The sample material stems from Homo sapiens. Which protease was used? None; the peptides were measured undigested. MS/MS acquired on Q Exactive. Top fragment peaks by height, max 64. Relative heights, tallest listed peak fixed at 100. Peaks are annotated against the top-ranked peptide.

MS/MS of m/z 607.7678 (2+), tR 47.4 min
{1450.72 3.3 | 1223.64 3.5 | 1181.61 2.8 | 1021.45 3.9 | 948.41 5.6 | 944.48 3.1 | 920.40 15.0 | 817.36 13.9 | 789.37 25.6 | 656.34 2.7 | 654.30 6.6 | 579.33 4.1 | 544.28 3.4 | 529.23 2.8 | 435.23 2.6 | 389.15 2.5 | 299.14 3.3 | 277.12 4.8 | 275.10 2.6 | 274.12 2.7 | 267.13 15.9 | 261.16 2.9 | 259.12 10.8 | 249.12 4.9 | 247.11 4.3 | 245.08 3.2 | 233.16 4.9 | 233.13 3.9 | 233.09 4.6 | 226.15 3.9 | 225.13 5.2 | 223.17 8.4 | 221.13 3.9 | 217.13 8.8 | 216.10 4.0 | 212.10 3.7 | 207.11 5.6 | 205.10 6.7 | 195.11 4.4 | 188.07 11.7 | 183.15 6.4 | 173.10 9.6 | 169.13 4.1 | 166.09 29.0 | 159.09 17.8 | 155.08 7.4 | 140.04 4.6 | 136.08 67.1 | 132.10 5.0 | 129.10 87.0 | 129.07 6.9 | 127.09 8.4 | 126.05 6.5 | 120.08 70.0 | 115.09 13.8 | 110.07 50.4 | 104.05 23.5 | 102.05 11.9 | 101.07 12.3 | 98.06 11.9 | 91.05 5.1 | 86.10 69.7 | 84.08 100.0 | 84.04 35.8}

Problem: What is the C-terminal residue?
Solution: That is phenylalanine (F).

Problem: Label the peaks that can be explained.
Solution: 166.09 y1, 267.13 y2, 654.30 b5, 817.36 b6, 948.41 b7, 249.12 y2-H2O, 299.14 a2, 789.37 a6, 920.40 a7, 104.05 imm(M), 120.08 imm(F), 136.08 imm(Y)

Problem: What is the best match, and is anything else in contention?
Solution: YYRGNYMTF (good, 95%)

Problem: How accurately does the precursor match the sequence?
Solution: Error in ppm: -1.3 (calculated m/z 607.7686).